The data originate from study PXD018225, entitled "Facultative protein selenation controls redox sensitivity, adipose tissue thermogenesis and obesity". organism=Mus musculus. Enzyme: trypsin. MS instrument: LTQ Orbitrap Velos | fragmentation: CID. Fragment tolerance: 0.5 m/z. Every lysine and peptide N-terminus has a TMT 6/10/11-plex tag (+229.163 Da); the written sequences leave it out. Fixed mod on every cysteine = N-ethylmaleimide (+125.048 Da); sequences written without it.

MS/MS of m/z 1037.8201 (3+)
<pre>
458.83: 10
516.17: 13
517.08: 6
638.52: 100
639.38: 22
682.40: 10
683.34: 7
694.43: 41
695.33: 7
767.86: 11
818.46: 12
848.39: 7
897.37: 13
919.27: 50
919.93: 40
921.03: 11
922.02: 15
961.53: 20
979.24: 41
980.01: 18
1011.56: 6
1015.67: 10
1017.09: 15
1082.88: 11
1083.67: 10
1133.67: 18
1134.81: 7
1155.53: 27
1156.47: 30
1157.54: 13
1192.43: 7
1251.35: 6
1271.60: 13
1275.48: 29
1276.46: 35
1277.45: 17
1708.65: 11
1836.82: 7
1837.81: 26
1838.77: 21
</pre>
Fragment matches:
1155.53,y11
1836.82,y18
919.27,y18^2+
1156.47,y22^2+
458.83,b6^2+
516.17,b7^2+
1275.48,b9
638.52,b9^2+
979.24,b16^2+
1708.65,b14-H2O
Assignment: WRGGDDDEDPPLSGDDPLAGGFGFSFR
Posterior probability: 90%
Alternatives: none
Chemical formula: C135[13C]4H196N35[15N]O46; Monoisotopic mass: 3110.4209 Da; Precursor error: +5.6 ppm; Share of listed intensity explained: 41%; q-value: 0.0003; Protein match: Adenylate cyclase type 5 (Adcy5, P84309); Position in protein: 73-99; Observed mass: 3110.438 Da; Order taken from the database: W1-D5, E8-D9, P10-D16, P17-R27